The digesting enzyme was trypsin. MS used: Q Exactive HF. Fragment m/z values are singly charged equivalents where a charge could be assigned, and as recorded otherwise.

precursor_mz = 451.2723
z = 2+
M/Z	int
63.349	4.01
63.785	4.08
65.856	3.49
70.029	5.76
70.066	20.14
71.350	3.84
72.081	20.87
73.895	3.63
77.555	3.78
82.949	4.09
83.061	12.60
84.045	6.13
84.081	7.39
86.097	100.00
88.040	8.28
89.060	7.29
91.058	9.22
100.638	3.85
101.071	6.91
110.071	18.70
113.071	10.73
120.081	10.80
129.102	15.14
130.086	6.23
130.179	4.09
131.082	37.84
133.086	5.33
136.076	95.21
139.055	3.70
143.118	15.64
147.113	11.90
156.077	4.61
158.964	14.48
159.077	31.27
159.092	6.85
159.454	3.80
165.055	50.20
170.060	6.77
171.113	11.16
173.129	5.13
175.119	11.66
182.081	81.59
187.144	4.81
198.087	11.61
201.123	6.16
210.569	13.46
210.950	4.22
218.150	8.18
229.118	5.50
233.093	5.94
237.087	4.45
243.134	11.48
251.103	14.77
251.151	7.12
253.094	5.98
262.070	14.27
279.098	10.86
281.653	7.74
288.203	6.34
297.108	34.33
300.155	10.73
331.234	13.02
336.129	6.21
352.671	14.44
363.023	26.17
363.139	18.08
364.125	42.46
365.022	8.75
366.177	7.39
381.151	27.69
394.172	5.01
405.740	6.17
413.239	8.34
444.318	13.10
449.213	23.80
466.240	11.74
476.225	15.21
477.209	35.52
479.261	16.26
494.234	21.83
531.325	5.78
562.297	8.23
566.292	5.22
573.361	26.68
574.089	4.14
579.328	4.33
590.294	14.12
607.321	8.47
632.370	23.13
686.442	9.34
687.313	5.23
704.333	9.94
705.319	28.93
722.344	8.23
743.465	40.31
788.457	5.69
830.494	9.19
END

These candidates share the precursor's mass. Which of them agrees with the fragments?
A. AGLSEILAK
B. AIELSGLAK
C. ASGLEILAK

C, i.e. ASGLEILAK. Tally of matched b and y ions: 6 for A, 4 for B and 9 for C.

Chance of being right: 0.99
Peak labels: imm(E-H2O) = 84.045; imm(K-NH3) = 84.081; imm(L/I) = 86.097; y1-H2O = 129.102; y1-NH3 = 130.086; a2 = 131.082; y1 = 147.113; b2 = 159.077; b3-H2O = 198.087; y2-NH3 = 201.123; y2 = 218.150; int(GLE) = 300.155; y3 = 331.234; int(GLEI) = 413.239; y4 = 444.318; y5 = 573.361; y6 = 686.442; y7 = 743.465; y8 = 830.494